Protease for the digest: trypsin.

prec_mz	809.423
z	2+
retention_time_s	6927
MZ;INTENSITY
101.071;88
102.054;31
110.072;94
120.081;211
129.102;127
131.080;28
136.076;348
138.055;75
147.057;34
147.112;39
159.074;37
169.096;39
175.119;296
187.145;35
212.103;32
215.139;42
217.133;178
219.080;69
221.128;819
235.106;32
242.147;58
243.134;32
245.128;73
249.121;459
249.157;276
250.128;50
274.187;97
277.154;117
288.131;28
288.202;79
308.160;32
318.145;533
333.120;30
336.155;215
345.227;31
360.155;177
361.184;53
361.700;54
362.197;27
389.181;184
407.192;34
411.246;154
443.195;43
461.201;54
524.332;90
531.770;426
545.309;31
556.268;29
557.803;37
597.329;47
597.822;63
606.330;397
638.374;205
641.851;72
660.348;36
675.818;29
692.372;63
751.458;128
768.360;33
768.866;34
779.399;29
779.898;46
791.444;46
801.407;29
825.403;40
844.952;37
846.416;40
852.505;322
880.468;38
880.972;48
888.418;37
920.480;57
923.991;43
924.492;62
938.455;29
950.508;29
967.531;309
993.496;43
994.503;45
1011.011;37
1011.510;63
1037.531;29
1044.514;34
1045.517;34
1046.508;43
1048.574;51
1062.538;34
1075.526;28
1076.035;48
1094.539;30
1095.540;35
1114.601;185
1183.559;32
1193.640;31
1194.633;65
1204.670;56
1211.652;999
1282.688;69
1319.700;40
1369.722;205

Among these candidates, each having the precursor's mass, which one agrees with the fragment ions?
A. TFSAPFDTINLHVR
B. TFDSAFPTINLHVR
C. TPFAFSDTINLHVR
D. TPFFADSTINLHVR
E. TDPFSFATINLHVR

A
Matched b and y ions: 18 for A, 9 for B, 8 for C, 7 for D and 8 for E.

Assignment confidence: 99%
Annotated peaks: 1211.652 (y10), 221.128 (a2), 318.145 (b3-H2O), 249.121 (b2), 606.330 (y10 2+), 852.505 (y7), 967.531 (y8), 175.119 (y1), 336.155 (b3), 120.081 (Imm-F), 1369.722 (y12), 638.374 (y5), 1114.601 (y9), 389.181 (b4-H2O), 217.133 (internal PF-CO), 360.155 (internal PFD), 411.246 (y3), 751.458 (y6), 274.187 (y2), 110.072 (Imm-H), 524.332 (y4), 245.128 (internal PF), 641.851 (y11 2+), 1282.688 (y11), 1194.633 (y10-NH3), 597.822 (y10-NH3 2+), 461.201 (internal PFDT), 597.329 (y10-H2O 2+), 215.139 (internal TI), 169.096 (internal AP), 557.803 (y9 2+), 159.074 (internal SA), 187.145 (internal TI-CO), 407.192 (b4), 308.160 (a3), 235.106 (internal FS), 1193.640 (y10-H2O), 950.508 (y8-NH3), 131.080 (internal SA-CO)